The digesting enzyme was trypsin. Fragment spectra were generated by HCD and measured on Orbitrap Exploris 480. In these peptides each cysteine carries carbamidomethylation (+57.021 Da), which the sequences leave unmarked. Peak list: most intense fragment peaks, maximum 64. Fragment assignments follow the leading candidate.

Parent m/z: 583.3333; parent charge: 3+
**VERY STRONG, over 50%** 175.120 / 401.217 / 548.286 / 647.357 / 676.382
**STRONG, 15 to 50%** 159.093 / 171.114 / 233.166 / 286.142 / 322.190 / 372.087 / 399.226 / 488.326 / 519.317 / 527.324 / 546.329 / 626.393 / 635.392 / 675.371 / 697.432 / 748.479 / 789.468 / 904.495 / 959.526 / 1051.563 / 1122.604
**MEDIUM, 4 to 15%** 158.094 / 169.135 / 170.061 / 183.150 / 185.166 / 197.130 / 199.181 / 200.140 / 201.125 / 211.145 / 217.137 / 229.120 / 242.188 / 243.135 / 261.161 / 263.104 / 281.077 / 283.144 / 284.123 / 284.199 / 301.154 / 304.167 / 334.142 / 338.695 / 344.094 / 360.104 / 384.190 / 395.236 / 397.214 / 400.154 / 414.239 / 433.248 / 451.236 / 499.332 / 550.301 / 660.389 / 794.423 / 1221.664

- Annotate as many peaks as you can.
  175.120 y1 +R, 304.167 y2 +E, 401.217 y3 +P, 548.286 y4 +F, 676.382 y5 +K, 338.695 y5++, 789.468 y6 +I, 395.236 y6++, 904.495 y7 +D, 1051.563 y8 +F, 1122.604 y9 +A, 1221.664 y10 +V, 301.154 b3 +KGD, 414.239 b4 +L, 527.324 b5 +L, 626.393 b6 +V, 697.432 b7 +A, 959.526 b9 +FD, 158.094 y1-NH3, 384.190 y3-NH3, 283.144 b3-H2O, 284.123 b3-NH3, 397.214 b4-NH3, 171.114 int. VA, 201.125 int. DL-CO, 229.120 int. DL, 242.188 int. IK, 263.104 int. FD, 284.199 int. LVA, 286.142 int. GDL, 334.142 int. AFD, 399.226 int. GDLL

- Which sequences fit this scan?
  KGDLLVAFDIKFPER (99%)

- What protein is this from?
  Hsp40 (Hsp40, Q5CCL5), residues 322 to 336 (shared; other genes: 3).

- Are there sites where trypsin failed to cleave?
  Count: 2. Location: after K1 and K11.